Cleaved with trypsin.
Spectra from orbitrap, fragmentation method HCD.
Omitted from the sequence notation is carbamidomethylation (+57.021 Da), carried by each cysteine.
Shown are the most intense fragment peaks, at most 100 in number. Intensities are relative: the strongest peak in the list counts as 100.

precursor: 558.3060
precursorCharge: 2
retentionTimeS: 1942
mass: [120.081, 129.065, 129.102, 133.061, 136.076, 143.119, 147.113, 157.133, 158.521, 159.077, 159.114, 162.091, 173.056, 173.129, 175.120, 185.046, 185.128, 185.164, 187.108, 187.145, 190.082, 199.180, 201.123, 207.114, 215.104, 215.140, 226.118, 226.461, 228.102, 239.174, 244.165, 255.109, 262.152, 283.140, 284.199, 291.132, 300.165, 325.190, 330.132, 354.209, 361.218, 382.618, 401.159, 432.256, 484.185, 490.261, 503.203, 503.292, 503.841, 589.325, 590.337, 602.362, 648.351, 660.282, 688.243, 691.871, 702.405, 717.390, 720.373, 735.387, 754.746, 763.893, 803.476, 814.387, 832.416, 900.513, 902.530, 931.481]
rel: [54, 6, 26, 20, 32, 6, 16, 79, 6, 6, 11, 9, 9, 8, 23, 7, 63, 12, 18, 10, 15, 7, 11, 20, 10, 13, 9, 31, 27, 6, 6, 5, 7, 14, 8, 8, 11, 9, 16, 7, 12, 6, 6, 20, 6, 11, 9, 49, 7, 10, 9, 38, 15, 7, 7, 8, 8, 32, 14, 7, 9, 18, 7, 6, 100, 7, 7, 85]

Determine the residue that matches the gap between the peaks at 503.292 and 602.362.
The spacing comes out at 99.070. That corresponds to valine (V), residue mass 99.068.

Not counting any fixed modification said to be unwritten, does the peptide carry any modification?
None to report.

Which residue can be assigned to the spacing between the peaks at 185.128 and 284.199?
The match is valine (V): gap 99.071, residue mass 99.068.

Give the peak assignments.
175.120 = y1; 361.218 = y3; 432.256 = y4; 503.292 = y5; 602.362 = y6; 717.390 = y7; 832.416 = y8; 931.481 = y9; 185.128 = b2; 284.199 = b3; 157.133 = a2; 159.077 = internal-AS; 159.114 = internal-SV-CO; 187.108 = internal-SV; 215.104 = internal-VD; 330.132 = internal-VDD

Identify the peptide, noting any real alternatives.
{"ALVDDVAASVR": 0.99}

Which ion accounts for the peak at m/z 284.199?
The peak at m/z 284.199 comes from b3, that is, the first 3 residues (ALV), charge 1+.

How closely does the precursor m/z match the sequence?
The calculated m/z equals 558.3064; accordingly, the error equals -0.7 ppm.

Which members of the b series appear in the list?
b2 and b3.